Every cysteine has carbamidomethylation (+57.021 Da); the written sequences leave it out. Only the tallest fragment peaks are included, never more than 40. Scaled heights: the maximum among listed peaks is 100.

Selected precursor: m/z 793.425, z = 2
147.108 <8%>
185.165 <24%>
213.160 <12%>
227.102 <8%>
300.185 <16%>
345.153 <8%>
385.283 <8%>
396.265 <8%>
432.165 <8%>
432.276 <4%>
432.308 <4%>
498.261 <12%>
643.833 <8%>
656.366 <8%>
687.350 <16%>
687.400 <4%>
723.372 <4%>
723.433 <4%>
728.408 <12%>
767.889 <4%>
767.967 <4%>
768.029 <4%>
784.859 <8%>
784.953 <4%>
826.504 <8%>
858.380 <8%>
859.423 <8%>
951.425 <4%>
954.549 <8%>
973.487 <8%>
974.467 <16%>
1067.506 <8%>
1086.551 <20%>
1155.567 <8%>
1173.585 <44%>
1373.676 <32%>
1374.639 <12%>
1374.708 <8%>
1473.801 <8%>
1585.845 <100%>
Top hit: LVSISLDSDSHSVVK 99%
Molecular formula: C68H116N18O25
Theoretical neutral mass: 1584.8359 Da
Intensity explained: 58%
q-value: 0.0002
Measured neutral mass: 1584.835 Da
Fragment ions: 1585.845 parent, 1173.585 y11, 1373.676 y13, 185.165 a2, 1086.551 y10, 687.350 y13 2+, 213.160 b2, 728.408 b7, 643.833 y12 2+, 656.366 y6, 1155.567 y11-H2O, 432.276 y4

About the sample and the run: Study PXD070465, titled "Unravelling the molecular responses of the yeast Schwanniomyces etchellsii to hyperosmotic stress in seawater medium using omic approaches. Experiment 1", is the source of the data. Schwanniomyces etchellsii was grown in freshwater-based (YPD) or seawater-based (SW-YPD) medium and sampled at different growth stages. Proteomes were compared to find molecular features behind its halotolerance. The sample: organism: Schwanniomyces etchellsii; strain: CECT 11406; material: yeast cells. Protease for the digest: trypsin. Acquisition instrument: TripleTOF 6600+.